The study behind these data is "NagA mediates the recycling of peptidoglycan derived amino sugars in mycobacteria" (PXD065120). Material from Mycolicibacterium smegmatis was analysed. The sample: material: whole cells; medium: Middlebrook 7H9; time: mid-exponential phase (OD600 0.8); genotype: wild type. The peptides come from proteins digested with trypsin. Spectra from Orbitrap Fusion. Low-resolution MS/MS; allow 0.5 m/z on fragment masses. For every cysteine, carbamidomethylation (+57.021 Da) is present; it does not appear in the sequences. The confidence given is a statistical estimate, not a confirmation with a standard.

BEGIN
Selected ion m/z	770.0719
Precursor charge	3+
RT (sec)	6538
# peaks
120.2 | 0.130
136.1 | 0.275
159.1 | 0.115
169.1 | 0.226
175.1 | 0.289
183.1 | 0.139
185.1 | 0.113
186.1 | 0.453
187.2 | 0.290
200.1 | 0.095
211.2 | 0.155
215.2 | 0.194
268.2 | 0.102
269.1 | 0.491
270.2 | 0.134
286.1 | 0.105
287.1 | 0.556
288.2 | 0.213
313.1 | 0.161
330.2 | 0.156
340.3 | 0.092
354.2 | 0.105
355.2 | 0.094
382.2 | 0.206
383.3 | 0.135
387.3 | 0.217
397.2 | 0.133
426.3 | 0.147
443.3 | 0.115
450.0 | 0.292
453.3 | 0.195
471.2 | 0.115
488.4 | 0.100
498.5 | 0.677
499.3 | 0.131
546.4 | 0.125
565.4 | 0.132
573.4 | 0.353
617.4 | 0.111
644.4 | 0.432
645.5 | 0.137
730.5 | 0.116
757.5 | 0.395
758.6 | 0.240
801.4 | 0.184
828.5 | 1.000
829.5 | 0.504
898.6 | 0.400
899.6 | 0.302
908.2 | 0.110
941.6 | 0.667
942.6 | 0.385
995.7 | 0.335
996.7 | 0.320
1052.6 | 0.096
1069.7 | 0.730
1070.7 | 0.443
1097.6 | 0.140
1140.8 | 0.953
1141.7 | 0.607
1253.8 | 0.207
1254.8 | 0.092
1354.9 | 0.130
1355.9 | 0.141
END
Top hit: LSFFPLWSYATPPAIELAER
Assignment confidence: 0.90
Lower-ranked matches: none close
Modified residues: none
Formula: C112H162N24O29
Explained intensity: 21%
Bond coverage: 7 of 19
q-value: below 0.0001
Neutral mass: 2307.194 Da
Order not fixed by the main ion series: L1-T11, L17-E19
Identified fragments: 120.2 [immonium F] | 136.1 [immonium Y] | 159.1 [immonium W] | 175.1 [y1] | 183.1 [b2-18] | 286.1 [y2-18] | 330.2 [b3-18] | 450.0 [y8^2+] | 471.2 [y4-17] | 488.4 [y4] | 498.5 [y9^2+] | 617.4 [y5] | 730.5 [y6] | 801.4 [y7] | 898.6 [y8] | 995.7 [y9]